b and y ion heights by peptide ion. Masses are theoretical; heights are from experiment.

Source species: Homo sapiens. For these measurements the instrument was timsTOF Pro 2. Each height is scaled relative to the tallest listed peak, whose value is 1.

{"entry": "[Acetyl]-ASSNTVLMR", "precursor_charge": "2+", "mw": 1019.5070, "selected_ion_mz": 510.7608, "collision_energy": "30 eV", "mz_array": [306.159,419.243,503.210,518.312,619.360,733.403,820.435,907.467], "intensity_array": [0.47,0.79,0.21,0.65,1.00,0.55,0.60,0.36], "ann": ["y2","y3","b5","y4","y5","y6","y7","y8"]}

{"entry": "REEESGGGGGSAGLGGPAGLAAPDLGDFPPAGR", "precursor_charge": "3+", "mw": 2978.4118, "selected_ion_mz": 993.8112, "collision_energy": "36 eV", "mz_array": [400.230,497.283,544.236,566.237,571.285,606.804,622.779,642.323,644.352,679.800,728.327,745.311,759.378,763.845,792.356,802.333,811.420,816.400,839.931,848.898,859.354,868.442,884.416,919.935,968.461,989.013,1003.408,1061.040,1082.517,1089.551,1141.564,1168.541,1212.601,1242.075,1283.638,1358.593], "intensity_array": [0.63,0.50,0.41,0.57,0.65,0.45,0.55,0.27,0.36,0.40,0.52,0.12,0.49,0.47,1.00,0.43,0.45,0.29,0.79,0.77,0.43,0.35,0.58,0.57,0.54,0.53,0.43,0.11,0.53,0.24,0.26,0.34,0.11,0.27,0.38,0.11], "ann": ["y4","y5","b4","b13++","y11++","y12++","b14++","y13++","y6","b16++","b17++","b7","y7","b18++","b19++","b8","y17++","y8","y18++","b20++","b9","y19++","b21++","b22++","b23++","y22++","b11","y24++","b25++","y25++","y11","b27++","y12","b28++","y13","b16"]}

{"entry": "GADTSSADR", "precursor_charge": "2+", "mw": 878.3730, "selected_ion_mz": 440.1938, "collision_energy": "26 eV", "mz_array": [244.093,290.146,345.140,361.183,448.215,535.247,636.295,751.322], "intensity_array": [0.83,0.45,0.53,0.17,0.72,1.00,0.73,0.63], "ann": ["b3","y2","b4","y3","y4","y5","y6","y7"]}

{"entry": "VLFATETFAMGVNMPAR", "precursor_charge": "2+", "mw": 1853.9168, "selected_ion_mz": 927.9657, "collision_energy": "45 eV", "mz_array": [343.209,360.228,431.265,474.249,532.313,588.292,661.356,687.361,744.382,762.403,875.423,909.472,946.460,1093.528], "intensity_array": [0.68,0.44,0.88,1.00,0.72,0.91,0.40,0.18,0.88,0.42,0.81,0.42,0.19,0.46], "ann": ["y3","b3","b4","y4","b5","y5","b6","y6","y7","b7","y8","b8","y9","y10"]}

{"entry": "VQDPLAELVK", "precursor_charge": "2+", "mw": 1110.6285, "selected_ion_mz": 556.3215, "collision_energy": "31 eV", "mz_array": [228.134,246.181,343.161,359.265,440.214,488.308,559.345,624.335,672.429,769.482,884.509,1012.567], "intensity_array": [0.44,0.26,0.35,0.37,0.35,0.43,0.87,0.06,0.23,0.87,1.00,0.25], "ann": ["b2","y2","b3","y3","b4","y4","y5","b6","y6","y7","y8","y9"]}

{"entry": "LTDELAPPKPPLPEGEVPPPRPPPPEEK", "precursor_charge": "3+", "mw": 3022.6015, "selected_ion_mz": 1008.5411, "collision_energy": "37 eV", "mz_array": [276.155,459.209,572.293,620.838,643.330,740.383,763.404,793.409,892.477,965.530,1030.047,1191.147,1226.665], "intensity_array": [1.00,0.75,0.98,0.96,0.21,0.67,0.39,0.84,0.65,0.46,0.67,0.89,0.18], "ann": ["y2","b4","b5","y11++","b6","b7","y14++","y7","b17++","b9","y19++","y22++","y23++"]}

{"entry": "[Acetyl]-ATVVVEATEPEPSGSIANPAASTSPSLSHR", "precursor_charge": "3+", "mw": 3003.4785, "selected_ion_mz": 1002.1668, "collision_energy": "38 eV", "mz_array": [215.103,314.171,399.210,413.239,486.249,512.294,512.308,521.767,599.326,605.812,641.350,662.834,696.379,698.352,712.388,754.894,783.411,813.435,918.964,942.478,971.490,983.485,1032.011,1096.533,1147.056,1182.575,1210.617,1247.096,1296.630,1324.660], "intensity_array": [0.22,0.45,0.10,0.98,0.25,0.19,0.89,0.13,0.12,0.05,1.00,0.10,0.23,0.13,0.54,0.13,0.14,0.29,0.15,0.05,0.10,0.19,0.40,0.32,0.24,0.10,0.10,0.14,0.11,0.17], "ann": ["b2","b3","y3","b4","y9++","y4","b5","y10++","y5","y12++","b6","y13++","y6","y14++","b7","y15++","y7","b8","y19++","b9","y9","y20++","y21++","y22++","y23++","y24++","y12","y25++","y26++","y13"]}

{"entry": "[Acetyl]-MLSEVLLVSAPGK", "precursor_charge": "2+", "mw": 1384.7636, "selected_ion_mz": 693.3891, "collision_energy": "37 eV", "mz_array": [372.224,459.256,558.325,602.285,828.454], "intensity_array": [0.52,0.71,1.00,0.18,0.16], "ann": ["y4","y5","y6","b5","b7"]}

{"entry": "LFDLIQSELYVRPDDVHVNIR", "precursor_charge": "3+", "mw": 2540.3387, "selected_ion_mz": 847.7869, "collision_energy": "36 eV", "mz_array": [261.160,369.224,376.187,489.271,602.355,610.828,660.363,730.413,737.442,741.894,798.436,817.445,852.469,862.958,906.474,946.488,970.503,1027.045,1083.587,1141.100,1220.649], "intensity_array": [0.14,0.31,1.00,0.71,0.67,0.32,0.31,0.06,0.24,0.21,0.31,0.14,0.21,0.25,0.51,0.25,0.55,0.35,0.31,0.29,0.06], "ann": ["b2","y6++","b3","b4","b5","y10++","y11++","b6","y6","y12++","y13++","b7","y7","y14++","y15++","b8","y16++","y17++","y18++","y19++","y10"]}

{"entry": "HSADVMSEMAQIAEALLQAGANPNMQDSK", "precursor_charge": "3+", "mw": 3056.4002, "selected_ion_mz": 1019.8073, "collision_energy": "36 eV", "mz_array": [411.162,608.271,728.303,750.827,819.367,843.909,899.429,933.409,963.458,1120.028,1571.683], "intensity_array": [0.42,0.17,0.56,0.95,0.46,0.39,1.00,0.85,0.51,0.34,0.17], "ann": ["b4","y5","b7","b14++","y7","y16++","b17++","y8","b18++","b22++","b15"]}

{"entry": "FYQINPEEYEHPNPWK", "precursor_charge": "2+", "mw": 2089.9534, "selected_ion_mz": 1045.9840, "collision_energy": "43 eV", "mz_array": [311.139,439.198,552.282,641.341,666.325,892.420,1021.463], "intensity_array": [0.22,1.00,0.63,0.92,0.43,0.22,0.17], "ann": ["b2","b3","b4","y5","b5","b7","b8"]}

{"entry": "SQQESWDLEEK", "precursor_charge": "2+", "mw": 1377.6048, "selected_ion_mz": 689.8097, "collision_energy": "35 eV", "mz_array": [216.098,276.155,344.156,405.198,473.199,518.282,560.231,633.309,819.388,861.337,906.420,974.421,1035.463,1163.521], "intensity_array": [0.58,0.85,0.82,0.38,0.46,0.69,0.21,1.00,0.18,0.20,0.46,0.28,0.37,0.40], "ann": ["b2","y2","b3","y3","b4","y4","b5","y5","y6","b7","y7","b8","y8","y9"]}

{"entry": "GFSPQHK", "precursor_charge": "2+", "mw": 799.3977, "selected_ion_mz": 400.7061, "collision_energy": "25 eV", "mz_array": [205.097,284.172,292.129,412.230,509.283,596.315,654.299,743.383], "intensity_array": [0.55,0.38,0.19,0.43,0.82,1.00,0.45,0.37], "ann": ["b2","y2","b3","y3","y4","y5","b6","y6"]}